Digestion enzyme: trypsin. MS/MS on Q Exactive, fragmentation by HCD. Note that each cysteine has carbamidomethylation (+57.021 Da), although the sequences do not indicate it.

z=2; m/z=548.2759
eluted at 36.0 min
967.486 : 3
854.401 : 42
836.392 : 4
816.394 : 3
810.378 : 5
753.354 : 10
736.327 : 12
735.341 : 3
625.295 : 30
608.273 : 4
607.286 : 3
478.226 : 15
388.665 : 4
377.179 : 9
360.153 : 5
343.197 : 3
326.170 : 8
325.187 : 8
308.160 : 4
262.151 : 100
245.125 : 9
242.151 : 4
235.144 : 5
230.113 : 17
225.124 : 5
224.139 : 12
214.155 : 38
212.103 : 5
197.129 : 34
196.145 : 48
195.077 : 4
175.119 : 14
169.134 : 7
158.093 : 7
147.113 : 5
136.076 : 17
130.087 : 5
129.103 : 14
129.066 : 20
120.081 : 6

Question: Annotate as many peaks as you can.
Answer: y1 175.119, y2 262.151, y3 377.179, y4 478.226, y5 625.295, y6 753.354, y7 854.401, y8 967.486, b2 242.151, b3 343.197, y1-NH3 158.093, y2-NH3 245.125, y3-NH3 360.153, y5-H2O 607.286, y5-NH3 608.273, y6-H2O 735.341, y6-NH3 736.327, y7-H2O 836.392, b2-H2O 224.139, b2-NH3 225.124, b3-H2O 325.187, b3-NH3 326.170, b7-H2O 816.394, a2 214.155, internal TQ-H2O 212.103, internal TQ 230.113, imm F 120.081

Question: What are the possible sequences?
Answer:
1. QITQFTDSR (high)

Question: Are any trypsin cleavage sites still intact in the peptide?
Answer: No.

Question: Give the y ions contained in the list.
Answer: y1, y2, y3, y4, y5, y6, y7 and y8.

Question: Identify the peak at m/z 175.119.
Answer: The ion at m/z 175.119 is y1, corresponding to the last residue (R), charge 1+.

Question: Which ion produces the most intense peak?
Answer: The identity of the m/z 262.151 peak is y2: the last 2 residues (SR), charge 1+.